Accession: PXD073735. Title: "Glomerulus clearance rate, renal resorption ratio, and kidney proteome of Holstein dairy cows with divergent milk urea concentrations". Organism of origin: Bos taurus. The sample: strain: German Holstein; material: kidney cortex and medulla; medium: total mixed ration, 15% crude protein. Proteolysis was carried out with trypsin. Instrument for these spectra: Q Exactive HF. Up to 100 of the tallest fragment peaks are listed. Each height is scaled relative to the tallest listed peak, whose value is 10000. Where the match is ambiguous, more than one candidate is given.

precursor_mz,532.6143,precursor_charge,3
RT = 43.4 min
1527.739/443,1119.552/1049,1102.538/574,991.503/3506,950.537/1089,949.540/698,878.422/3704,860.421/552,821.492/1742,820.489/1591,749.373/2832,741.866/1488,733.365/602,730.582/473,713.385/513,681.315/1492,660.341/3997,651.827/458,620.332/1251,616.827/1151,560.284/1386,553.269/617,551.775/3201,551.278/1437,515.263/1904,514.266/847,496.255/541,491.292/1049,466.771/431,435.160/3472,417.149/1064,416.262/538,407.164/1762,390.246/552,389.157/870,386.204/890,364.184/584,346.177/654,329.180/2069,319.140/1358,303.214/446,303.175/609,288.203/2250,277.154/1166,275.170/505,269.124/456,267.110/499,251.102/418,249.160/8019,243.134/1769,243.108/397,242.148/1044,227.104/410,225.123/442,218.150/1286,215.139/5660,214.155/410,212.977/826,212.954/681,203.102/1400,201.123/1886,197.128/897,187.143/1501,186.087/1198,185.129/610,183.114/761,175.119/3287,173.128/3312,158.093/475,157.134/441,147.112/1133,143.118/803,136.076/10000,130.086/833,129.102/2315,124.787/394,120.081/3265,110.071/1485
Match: LYSLQLEEETSKR
How sure: 99%
From protein: Peptide chain release factor 1-like, mitochondrial (MTRF1L, Q2KI15) | Residues: 295-307 | Species: Bos taurus | Order not fixed by the main ion series: none
Peak annotations: Imm-Y = 136.076, y1-NH3 = 158.093, internal SL-CO = 173.128, y1 = 175.119, internal SL-H2O = 183.114, internal SL = 201.123, internal LQ-CO = 214.155, internal LE-CO = 215.139, internal LE-H2O = 225.123, internal LQ = 242.148, internal LE = 243.134, a2 = 249.160, internal YS = 251.102, b2 = 277.154, y2 = 303.214, internal SLQ = 329.180, b3-H2O = 346.177, b3 = 364.184, y3 = 390.246, y4 = 491.292, y8^2 = 496.255, y9-H2O^2 = 551.278, y9-NH3^2 = 551.775, y9^2 = 560.284, y10^2 = 616.827, y5 = 620.332, y11-NH3^2 = 651.827, y11^2 = 660.341, y12-NH3^2 = 733.365, y12^2 = 741.866, y6 = 749.373, y7-H2O = 860.421, y7 = 878.422, y8 = 991.503, y9-NH3 = 1102.538, y9 = 1119.552